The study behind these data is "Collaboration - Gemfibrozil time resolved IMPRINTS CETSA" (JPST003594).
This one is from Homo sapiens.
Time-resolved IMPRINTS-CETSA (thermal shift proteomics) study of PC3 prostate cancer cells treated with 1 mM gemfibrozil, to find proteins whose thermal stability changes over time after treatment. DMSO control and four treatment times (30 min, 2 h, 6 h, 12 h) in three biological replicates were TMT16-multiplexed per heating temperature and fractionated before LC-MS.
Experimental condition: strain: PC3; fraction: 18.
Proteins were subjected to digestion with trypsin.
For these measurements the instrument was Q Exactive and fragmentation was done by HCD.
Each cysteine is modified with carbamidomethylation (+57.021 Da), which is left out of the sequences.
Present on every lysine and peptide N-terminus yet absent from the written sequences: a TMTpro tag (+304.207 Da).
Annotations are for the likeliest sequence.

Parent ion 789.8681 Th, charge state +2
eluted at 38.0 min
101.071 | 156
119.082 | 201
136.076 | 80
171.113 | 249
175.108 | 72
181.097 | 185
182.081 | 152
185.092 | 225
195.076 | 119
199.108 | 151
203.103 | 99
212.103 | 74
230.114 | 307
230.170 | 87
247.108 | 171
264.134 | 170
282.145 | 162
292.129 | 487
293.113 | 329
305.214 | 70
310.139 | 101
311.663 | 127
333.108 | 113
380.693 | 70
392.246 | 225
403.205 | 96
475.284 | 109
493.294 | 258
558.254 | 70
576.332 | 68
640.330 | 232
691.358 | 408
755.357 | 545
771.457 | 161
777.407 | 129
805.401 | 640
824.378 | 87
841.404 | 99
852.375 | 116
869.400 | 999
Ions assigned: b5 869.400, b5-CH4SO 805.401, b4 755.357, y2-H2O 292.129, b4-CH4SO 691.358, y2-NH3 293.113, b2 493.294, b3 640.330, b1 392.246, imm Q 101.071, y1 182.081, b5-NH3 852.375, b2-H2O 475.284, y2 310.139, a5 841.404, y7 824.378, imm Y 136.076, intact tag 305.214, b3-CH4SO 576.332
Putative IDs:
#1 STM(ox)DNPTTTQY (prob. 99%)
Mods: oxidation on M3
Chemical formula: C59[13C]7H104N14[15N]2O26S
Calculated mass: 1577.7204 Da
Share of listed intensity explained: 63%
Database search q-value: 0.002
Protein's organism: Homo sapiens
Neutral mass: 1577.722 Da
Specificity: one end was not made by the enzyme